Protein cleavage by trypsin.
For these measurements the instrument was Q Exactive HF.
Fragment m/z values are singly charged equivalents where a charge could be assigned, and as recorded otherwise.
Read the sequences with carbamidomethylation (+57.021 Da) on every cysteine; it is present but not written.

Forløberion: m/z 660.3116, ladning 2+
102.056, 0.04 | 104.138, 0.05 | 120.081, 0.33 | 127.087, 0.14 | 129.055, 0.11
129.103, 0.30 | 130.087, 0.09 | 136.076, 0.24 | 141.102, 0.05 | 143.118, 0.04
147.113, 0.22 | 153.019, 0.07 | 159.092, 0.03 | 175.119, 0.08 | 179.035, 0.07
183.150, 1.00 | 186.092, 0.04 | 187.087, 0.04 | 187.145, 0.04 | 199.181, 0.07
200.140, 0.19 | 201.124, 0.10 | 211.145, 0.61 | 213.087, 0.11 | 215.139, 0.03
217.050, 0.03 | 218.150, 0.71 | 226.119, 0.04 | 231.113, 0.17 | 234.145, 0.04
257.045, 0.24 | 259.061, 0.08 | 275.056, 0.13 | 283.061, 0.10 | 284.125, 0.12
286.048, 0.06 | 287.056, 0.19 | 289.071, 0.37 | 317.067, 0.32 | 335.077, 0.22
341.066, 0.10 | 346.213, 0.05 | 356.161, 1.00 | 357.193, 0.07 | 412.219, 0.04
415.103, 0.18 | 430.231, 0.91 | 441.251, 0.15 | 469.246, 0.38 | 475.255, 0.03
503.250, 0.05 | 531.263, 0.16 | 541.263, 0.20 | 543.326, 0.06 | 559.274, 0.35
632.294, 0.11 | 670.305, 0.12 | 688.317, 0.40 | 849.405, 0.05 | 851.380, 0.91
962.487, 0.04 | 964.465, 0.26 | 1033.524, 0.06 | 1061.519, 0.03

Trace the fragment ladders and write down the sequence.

The 2+ precursor ion, m/z 660.3116, has neutral mass 1318.609 Da.

y ladder as read from the C-terminus, with water plus a proton (19.018) as the base:
y1 147.113: +128.095 = K
y2 218.150: +71.037 = A
y4 430.231: +212.081 = a gap that fits D + P (order open)
y5 559.274: +129.043 = E
y6 688.317: +129.043 = E
y7 851.380: +163.063 = Y
y8 964.465: +113.085 = L/I
y9 1061.519: +97.054 = P
From the end of the y ladder to the whole peptide (MH+): 258.10 = possibly E + E

b-ion series, N-terminus onward, starting at 1.007 (a proton):
b? 356.161: +355.154 = a gap of unknown composition
b? 469.246: +113.085 = L/I

What the steps support is <gap 258.10>PLYEE<gap 212.081>AK; they leave the rest open. Mass does not tell L from I, so L stands for either.

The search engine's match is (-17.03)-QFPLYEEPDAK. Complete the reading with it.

Gap 258.10 -> (-17.03)-QF (258.100)
Gap 212.081 -> PD (212.080)
The peptide's calculated mass is 1318.608 Da.

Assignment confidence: almost certain, 99%
Explained peaks: 102.056 imm(E), 120.081 imm(F), 129.103 y1-H2O, 130.087 y1-NH3, 136.076 imm(Y), 147.113 y1, 183.150 internal PL-CO, 200.140 y2-H2O, 201.124 y2-NH3, 211.145 internal PL, 213.087 internal PD, 218.150 y2, 231.113 a2, 284.125 internal PDA, 356.161 b3, 412.219 y4-H2O, 430.231 y4, 441.251 a4, 469.246 b4, 503.250 internal PLYE, 531.263 y9++, 541.263 y5-H2O, 559.274 y5, 632.294 internal PLYEE, 670.305 y6-H2O, 688.317 y6, 851.380 y7, 964.465 y8, 1061.519 y9